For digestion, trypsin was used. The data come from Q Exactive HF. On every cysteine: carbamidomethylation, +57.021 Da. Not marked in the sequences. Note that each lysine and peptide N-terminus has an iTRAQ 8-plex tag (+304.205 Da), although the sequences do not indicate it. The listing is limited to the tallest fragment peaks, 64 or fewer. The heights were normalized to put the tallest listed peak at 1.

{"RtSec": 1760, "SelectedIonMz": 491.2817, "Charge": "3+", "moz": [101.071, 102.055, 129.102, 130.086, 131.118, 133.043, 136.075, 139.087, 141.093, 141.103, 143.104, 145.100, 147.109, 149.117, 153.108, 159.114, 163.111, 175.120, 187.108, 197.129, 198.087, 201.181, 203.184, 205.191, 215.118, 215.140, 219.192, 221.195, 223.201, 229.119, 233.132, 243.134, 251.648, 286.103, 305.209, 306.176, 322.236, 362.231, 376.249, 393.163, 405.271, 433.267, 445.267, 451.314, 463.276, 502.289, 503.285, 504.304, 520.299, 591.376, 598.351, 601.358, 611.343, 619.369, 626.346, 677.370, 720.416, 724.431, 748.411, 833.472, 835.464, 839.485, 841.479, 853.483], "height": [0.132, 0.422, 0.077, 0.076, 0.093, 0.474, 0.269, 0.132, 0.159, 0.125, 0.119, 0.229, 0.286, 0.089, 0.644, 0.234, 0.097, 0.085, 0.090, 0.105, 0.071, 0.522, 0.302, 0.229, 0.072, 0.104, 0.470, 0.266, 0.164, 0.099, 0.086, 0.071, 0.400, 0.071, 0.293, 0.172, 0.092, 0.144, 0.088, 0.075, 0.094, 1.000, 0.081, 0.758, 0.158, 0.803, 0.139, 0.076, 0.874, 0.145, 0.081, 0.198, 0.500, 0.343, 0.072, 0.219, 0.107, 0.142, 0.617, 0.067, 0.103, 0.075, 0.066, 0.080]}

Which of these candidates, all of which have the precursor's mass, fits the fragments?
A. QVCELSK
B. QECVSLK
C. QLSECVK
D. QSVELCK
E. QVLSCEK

QSVELCK, option D.

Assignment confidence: high
Explained peaks: 101.07 -> imm(Q) | 102.06 -> imm(E) | 133.04 -> imm(C(cam)) | 187.11 -> int SV | 215.14 -> int EL-28 | 229.12 -> int VE | 243.13 -> int EL | 305.21 -> tag ion | 306.18 -> y2^2 | 405.27 -> a1 | 433.27 -> b1 | 451.31 -> y1 | 502.29 -> b2-18 | 520.30 -> b2 | 591.38 -> a3 | 601.36 -> b3-18 | 611.34 -> y2 | 619.37 -> b3 | 720.42 -> a4 | 724.43 -> y3 | 748.41 -> b4 | 835.46 -> y4-18 | 853.48 -> y4